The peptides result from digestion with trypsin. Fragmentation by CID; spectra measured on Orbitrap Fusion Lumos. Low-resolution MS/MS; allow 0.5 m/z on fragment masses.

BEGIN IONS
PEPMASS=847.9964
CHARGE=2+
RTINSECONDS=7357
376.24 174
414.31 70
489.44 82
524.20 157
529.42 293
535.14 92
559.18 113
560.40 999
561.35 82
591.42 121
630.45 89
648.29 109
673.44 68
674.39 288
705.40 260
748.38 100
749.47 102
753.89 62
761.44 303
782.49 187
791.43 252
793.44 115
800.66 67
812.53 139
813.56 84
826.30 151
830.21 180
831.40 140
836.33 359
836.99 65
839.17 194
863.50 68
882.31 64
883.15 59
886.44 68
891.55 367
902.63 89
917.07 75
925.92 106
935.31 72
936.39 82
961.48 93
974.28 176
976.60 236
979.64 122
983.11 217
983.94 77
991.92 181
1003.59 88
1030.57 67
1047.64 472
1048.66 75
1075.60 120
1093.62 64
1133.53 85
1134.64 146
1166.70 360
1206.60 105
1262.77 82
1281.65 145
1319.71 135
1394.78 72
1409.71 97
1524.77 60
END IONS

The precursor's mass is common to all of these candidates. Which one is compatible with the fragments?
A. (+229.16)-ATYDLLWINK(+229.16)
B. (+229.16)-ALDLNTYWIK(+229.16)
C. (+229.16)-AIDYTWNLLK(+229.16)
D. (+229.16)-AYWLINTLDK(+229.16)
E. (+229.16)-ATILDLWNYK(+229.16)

It's C: (+229.16)-AIDYTWNLLK(+229.16). Matches (b and y ions) = 5 for A, 9 for B, 14 for C, 4 for D and 4 for E.

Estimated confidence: 99%
Peak assignments:
* 376.24 = y1
* 489.44 = y2
* 902.63 = y5
* 1003.59 = y6
* 1166.70 = y7
* 1281.65 = y8
* 1394.78 = y9
* 414.31 = b2
* 529.42 = b3
* 793.44 = b5
* 979.64 = b6
* 1093.62 = b7
* 1206.60 = b8
* 1319.71 = b9
* 674.39 = b4-H2O
* 961.48 = b6-H2O
* 1075.60 = b7-H2O
* 839.17 = precursor-H2O^2+